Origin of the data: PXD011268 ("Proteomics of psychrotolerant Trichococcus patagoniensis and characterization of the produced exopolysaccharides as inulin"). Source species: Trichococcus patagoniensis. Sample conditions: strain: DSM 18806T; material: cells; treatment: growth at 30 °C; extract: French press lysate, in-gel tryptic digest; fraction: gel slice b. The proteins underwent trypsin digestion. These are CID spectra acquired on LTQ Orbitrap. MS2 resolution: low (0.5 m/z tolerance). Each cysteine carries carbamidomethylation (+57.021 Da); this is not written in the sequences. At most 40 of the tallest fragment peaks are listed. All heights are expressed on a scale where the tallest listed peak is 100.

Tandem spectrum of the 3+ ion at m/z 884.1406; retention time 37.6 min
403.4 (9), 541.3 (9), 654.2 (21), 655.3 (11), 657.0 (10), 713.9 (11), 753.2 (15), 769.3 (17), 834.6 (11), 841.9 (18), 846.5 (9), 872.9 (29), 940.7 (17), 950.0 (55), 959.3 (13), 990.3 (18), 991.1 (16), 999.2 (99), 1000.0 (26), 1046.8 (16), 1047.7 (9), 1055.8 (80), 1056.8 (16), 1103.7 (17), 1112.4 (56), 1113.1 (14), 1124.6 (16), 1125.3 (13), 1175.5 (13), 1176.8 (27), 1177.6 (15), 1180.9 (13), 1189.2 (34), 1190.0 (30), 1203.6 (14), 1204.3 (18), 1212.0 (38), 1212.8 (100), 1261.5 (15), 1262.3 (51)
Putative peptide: KVAELIVETIQNHTDEAKLDEVR (99%)
Formula: C114H192N32O40; Error: +1.0 ppm; Explained intensity: 44%; Bonds covered: 12 of 22; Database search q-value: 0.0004; From protein: Serine hydroxymethyltransferase (glyA, A0A2T5IN50); Neutral mass: 2649.400 Da; Residues the ladder does not order: K1-V2, V7-T9, I10-Q11, T14-D15, E16-D20, V22-R23
Peak assignments: 999.2: y(17)(2+), 1055.8: y(18)(2+), 1112.4: y(19)(2+), 1212.0: y(21)(2+), 1189.2: b(21)(2+), 1176.8: y(20)(2+), 940.7: y(16)-18(2+), 1124.6: b(20)(2+), 1175.5: y(10), 959.3: y(8), 834.6: y(14)(2+), 713.9: y(12)(2+), 657.0: y(11)(2+), 846.5: b(15)(2+), 403.4: y(3), 541.3: b(5)